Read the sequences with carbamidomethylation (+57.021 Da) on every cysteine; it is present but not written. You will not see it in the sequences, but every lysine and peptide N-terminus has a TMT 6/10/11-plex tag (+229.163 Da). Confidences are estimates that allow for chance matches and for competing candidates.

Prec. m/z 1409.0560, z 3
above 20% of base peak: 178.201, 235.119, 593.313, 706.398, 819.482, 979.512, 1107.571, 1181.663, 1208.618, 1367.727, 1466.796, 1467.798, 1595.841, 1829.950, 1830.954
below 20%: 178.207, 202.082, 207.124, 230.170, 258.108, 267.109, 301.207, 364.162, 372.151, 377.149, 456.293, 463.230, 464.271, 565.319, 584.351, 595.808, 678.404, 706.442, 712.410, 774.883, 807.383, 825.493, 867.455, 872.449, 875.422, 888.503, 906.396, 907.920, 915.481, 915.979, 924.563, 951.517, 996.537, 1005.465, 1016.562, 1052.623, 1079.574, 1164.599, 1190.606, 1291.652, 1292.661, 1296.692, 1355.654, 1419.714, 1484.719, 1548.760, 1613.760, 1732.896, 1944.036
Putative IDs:
1. AYEIICQTM[Oxidation]QENSGLVVTLPHEVADEQVLQQALRP (high, 99%)
Mods: oxidation on M9; Monoisotopic mass: 4224.1398 Da; Share of listed intensity explained: 85%; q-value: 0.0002; From protein: Urocanate hydratase (Uroc1, Q8VC12); Residues: 642-676; Residues whose order the peaks leave open: Q10-L19, A32-P35
Annotated peaks:
m/z 456.293: y4+
m/z 584.351: y5+
m/z 712.410: y6+
m/z 825.493: y7+
m/z 924.563: y8+
m/z 1052.623: y9+
m/z 1181.663: y10+
m/z 1296.692: y11+
m/z 1367.727: y12+
m/z 1466.796: y13+
m/z 1595.841: y14+
m/z 1732.896: y15+
m/z 1829.950: y16+
m/z 915.481: y16++
m/z 301.207: b1+
m/z 464.271: b2+
m/z 593.313: b3+
m/z 706.398: b4+
m/z 819.482: b5+
m/z 979.512: b6+
m/z 1107.571: b7+
m/z 1208.618: b8+
m/z 1355.654: b9+
m/z 1190.606: b8-H2O+
m/z 1291.652: b9-CH4SO+
m/z 1419.714: b10-CH4SO+
m/z 1548.760: b11-CH4SO+
m/z 565.319: a3+
m/z 678.404: a4+
m/z 951.517: a6+
m/z 1079.574: a7+
m/z 202.082: internal NS
m/z 207.124: internal PH-CO
m/z 235.119: internal PH
m/z 258.108: internal QE
m/z 267.109: internal HE
m/z 364.162: internal PHE
m/z 372.151: internal QEN
m/z 377.149: internal QTM[Oxidation]
m/z 463.230: internal PHEV
m/z 230.170: tag ion
m/z 915.979: y16++ M+1
m/z 1292.661: b9-CH4SO+ M+1
m/z 1467.798: y13+ M+1
m/z 1830.954: y16+ M+1

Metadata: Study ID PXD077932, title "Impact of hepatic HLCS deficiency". Sample source (organism): Mus musculus. The sample: run type: fraction series; material: liver; genotype: Hlcs floxed; time: 24 h fasted; tmt mix: eGFP-injected control and iCre-injected Hlcs liver knockout; fraction: 2. Digestion of the proteins employed trypsin. Setup: Orbitrap Fusion Lumos, HCD.